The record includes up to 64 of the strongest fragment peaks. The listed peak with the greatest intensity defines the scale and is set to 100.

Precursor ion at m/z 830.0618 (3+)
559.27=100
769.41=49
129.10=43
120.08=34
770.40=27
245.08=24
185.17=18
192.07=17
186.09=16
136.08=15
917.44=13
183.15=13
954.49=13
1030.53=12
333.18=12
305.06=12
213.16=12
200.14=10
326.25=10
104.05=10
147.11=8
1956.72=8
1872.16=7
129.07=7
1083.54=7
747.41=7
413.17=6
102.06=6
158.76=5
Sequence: AKPDMNIFIMDEEGQPLPEGEK
Match confidence: 90%
Competing matches: none
Elemental formula: C108H170N26O37S2
Calculated monoisotopic mass: 2487.1662 Da
Precursor mass error: -1.0 ppm
Intensity explained: 75%
Bonds covered: 10 of 21
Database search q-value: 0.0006
Species: Bacillus subtilis
Neutral mass: 2487.164 Da
Termini: one end was not made by the enzyme
Order not fixed by the main ion series: A1-K2, P3-I7, M10-E12, G14-Q15, P16-L17, P18-E19, G20-E21
Matched peaks: 102.06 (imm(E)), 104.05 (imm(M)), 120.08 (imm(F)), 129.10 (y1-H2O), 147.11 (y1), 186.09 (internal GQ), 200.14 (b2), 245.08 (internal DE), 333.18 (y3), 413.17 (internal PEGE), 559.27 (y5), 769.41 (y7), 770.40 (b7), 917.44 (b8), 954.49 (y9), 1030.53 (b9), 1083.54 (y10)

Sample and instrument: Organism of origin: Bacillus subtilis subsp. subtilis str. 168. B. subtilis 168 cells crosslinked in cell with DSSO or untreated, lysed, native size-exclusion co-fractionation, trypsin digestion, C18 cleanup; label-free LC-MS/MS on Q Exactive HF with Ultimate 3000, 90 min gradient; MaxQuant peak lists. Sample details: strain: 168. The peptides come from proteins digested with trypsin.